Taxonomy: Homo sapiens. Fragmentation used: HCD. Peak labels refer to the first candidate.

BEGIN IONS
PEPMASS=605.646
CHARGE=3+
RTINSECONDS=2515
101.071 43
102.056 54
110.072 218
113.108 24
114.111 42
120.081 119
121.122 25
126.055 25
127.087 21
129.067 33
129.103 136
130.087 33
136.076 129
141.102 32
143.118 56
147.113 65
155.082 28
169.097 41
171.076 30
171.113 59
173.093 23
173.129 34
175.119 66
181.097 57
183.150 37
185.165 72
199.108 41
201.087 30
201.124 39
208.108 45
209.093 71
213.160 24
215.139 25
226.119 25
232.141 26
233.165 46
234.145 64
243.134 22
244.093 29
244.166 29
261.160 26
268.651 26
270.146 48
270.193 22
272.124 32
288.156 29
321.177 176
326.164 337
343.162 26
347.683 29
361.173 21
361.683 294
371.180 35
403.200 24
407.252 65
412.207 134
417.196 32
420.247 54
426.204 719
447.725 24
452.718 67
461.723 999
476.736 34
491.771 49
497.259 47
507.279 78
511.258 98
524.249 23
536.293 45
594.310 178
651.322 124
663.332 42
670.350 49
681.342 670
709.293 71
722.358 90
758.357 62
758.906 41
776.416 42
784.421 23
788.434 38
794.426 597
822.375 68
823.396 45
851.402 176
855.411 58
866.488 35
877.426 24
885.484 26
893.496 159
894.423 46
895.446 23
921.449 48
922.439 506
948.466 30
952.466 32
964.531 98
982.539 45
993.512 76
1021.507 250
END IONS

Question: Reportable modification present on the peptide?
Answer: No, none.

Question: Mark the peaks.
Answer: 147.11: y1 +K, 234.15: y2 +S, 321.18: y3 +S, 420.25: y4 +V, 507.28: y5 +S, 594.31: y6 +S, 681.34: y7 +S, 794.43: y8 +L, 893.50: y9 +V, 964.53: y10 +A, 270.19: b2 +RL, 407.25: b3 +H, 536.29: b4 +E, 268.65: b4++, 651.32: b5 +D, 326.16: b5++, 722.36: b6 +A, 361.68: b6++, 851.40: b7 +E, 426.20: b7++, 922.44: b8 +A, 461.72: b8++, 1021.51: b9 +V, 511.26: b9++, 129.10: y1-H2O, 130.09: y1-NH3, 663.33: y7-H2O, 776.42: y8-H2O, 127.09: b2-NH3++, 417.20: b7-H2O++, 452.72: b8-H2O++, 993.51: a9, 143.12: AV-CO internal, 171.11: AV internal, 173.09: AE-CO internal, 173.13: LS-CO internal, 185.17: VL-CO internal, 201.09: AE internal, 201.12: LS internal, 213.16: VL internal, 270.15: LSS-H2O internal, 272.12: AEA internal, 288.16: LSS internal, 361.17: SSSV internal, 102.06: Imm-E, 110.07: Imm-H

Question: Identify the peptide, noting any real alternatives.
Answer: RLHEDAEAVLSSSVSSK
Est. probability: 0.99
Competing matches: none